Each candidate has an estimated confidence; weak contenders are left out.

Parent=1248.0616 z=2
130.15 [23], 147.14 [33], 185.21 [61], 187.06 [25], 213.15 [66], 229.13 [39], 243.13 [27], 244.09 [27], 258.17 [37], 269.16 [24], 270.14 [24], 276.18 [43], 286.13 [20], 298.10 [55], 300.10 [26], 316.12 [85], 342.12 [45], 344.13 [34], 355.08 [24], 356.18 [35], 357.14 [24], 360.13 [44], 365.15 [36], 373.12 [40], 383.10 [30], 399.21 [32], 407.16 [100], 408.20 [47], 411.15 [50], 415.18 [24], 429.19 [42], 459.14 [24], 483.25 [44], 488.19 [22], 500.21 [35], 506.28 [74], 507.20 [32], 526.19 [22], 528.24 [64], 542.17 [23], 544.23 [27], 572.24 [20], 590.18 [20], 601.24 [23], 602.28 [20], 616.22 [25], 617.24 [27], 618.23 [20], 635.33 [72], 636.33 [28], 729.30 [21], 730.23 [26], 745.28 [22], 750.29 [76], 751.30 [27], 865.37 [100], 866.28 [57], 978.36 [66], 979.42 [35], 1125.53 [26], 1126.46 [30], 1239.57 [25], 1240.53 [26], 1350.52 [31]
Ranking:
1) LVEGEIDQEDQNFLDDEVMEK 0.99
Modifications: none
Chemical formula: C105H163N25O43S
Share of listed intensity explained: 47%
Bond coverage: 13 of 20
Neutral mass: 2494.109 Da
Residues the ladder does not order: L1-V2, I6-N12
Peak assignments: 407.16 is y3, 865.37 is y7, 750.29 is y6, 506.28 is y4, 635.33 is y5, 978.36 is y8, 213.15 is b2, 528.24 is b5, 185.21 is a2, 866.28 is y7 isotope, 342.12 is b3, 276.18 is y2, 500.21 is a5, 979.42 is y8 isotope, 147.14 is y1, 507.20 is y4 isotope, 399.21 is b4, 636.33 is y5 isotope, 617.24 is y5-H2O, 751.30 is y6 isotope, 1125.53 is y9, 130.15 is y1-NH3, 488.19 is y4-H2O

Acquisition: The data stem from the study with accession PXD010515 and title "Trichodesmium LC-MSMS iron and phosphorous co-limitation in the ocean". Organism(s): Trichodesmium erythraeum IMS101. Experimental condition: strain: IMS101. The digesting enzyme was trypsin. Instrument of acquisition: Orbitrap Fusion. Expect fragment mass errors of up to 0.5 m/z.